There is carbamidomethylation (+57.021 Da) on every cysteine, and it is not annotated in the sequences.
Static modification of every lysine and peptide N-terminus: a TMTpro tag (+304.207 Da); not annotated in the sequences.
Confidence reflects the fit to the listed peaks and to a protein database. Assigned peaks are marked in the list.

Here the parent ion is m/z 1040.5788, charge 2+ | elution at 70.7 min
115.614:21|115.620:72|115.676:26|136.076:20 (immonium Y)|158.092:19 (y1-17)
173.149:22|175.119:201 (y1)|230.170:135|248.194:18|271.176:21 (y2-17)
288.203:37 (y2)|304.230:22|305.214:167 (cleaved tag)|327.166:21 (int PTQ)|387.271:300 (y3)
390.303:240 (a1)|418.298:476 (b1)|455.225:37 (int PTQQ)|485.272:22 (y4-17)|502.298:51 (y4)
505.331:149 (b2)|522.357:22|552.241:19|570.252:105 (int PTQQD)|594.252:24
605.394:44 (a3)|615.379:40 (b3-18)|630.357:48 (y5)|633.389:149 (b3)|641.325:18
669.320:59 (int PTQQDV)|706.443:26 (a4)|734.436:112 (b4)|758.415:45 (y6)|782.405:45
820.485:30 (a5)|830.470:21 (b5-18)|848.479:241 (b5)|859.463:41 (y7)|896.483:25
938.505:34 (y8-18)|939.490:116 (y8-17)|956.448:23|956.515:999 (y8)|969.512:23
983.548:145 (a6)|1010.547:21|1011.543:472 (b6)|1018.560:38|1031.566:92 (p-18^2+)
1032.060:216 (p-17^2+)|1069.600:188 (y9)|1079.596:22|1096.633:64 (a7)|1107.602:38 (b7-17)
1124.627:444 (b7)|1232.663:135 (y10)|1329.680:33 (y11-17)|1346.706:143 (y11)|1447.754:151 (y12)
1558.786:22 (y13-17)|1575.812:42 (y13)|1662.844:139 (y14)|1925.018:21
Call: ISQTNYIPTQQDVLR (probable, 90%)
Matched intensity: 91%
Backbone bonds with an ion: 14 of 14
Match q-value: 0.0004
From protein: Guanine nucleotide-binding protein G(i) subunit alpha-3 (Gnai3, Q9DC51)
Protein positions: 162-176

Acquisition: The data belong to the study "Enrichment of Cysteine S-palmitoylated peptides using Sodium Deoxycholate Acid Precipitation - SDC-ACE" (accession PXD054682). Species listed for the study: Acyrthosiphon pisum and Mus musculus. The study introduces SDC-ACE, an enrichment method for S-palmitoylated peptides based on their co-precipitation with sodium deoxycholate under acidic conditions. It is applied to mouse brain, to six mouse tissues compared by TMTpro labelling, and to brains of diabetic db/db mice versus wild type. Sample details: material: tissue membrane protein fraction (pooled TMT mix of six tissues); tmt channels: kidney, heart, brain, liver, brown adipose tissue, white adipose tissue (2 replicates each), tissue mixture; extract: SDC-ACE enriched de-palmitoylated peptides; method: TMTpro labelling, high pH RP fractionation, Orbitrap Exploris 480, HCD; fraction: high pH fraction 04. The digestion used trypsin. These are HCD spectra.